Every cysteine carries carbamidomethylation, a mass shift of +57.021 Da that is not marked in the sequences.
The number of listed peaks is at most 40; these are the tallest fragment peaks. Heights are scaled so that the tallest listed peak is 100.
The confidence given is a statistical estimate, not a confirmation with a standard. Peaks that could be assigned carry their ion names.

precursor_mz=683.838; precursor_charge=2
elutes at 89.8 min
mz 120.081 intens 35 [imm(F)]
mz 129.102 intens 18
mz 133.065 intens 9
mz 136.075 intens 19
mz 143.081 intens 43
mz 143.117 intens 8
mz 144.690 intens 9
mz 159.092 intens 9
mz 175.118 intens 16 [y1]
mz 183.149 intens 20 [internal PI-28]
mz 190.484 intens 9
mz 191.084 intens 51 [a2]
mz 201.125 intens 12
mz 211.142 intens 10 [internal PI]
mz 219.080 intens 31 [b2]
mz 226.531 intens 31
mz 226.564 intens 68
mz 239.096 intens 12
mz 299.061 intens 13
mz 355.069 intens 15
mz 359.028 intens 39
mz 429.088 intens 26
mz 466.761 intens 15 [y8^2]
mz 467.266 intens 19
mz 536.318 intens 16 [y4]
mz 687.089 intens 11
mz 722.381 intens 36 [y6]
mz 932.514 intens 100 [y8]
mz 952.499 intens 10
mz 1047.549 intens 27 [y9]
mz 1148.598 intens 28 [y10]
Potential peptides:
  SMTDPIADFLTR [near certain]
Modifications: none | Molecular formula: C59H95N15O20S | Explained intensity: 50% | Bond coverage: 6 of 11 | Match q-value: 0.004 | Observed mass: 1365.661 Da

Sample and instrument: Proteins run on SDS-PAGE (short or long migration), excised from a single band, with or without cysteine reduction/alkylation, trypsin digestion; Orbitrap Exploris 480 data-dependent acquisition. Sample details: material: tomb wall material. The digest was prepared with trypsin. Spectra were acquired by HCD fragmentation; the instrument was Orbitrap Exploris 480.